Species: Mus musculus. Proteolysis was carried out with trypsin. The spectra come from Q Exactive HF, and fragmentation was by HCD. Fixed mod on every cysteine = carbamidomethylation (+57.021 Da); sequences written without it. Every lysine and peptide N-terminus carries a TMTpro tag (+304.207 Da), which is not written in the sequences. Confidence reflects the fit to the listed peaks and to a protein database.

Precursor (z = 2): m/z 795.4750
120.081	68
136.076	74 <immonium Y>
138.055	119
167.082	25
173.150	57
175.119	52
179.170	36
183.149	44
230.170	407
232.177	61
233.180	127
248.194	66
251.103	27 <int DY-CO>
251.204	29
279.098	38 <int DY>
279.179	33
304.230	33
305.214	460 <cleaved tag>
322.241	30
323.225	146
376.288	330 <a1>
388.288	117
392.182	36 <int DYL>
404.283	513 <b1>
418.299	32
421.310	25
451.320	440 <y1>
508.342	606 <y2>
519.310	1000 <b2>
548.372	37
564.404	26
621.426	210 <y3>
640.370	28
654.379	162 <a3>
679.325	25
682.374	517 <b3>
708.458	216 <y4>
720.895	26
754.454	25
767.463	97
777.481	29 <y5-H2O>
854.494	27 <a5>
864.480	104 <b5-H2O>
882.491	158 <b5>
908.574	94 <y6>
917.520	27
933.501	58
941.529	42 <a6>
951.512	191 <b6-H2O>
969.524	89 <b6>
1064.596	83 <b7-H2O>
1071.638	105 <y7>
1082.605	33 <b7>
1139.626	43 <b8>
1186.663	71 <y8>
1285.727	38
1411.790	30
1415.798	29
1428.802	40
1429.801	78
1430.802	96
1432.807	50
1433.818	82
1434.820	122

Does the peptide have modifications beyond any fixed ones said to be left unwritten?
None.

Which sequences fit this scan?
- VDYLSSLGK (99%)

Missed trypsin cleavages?
Missed cleavages: none.

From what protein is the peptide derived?
Flotillin-2 (Flot2, Q60634), residues 161 to 169.

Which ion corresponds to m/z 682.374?
m/z 682.374 represents b3, namely the first 3 residues (VDY), charge 1+.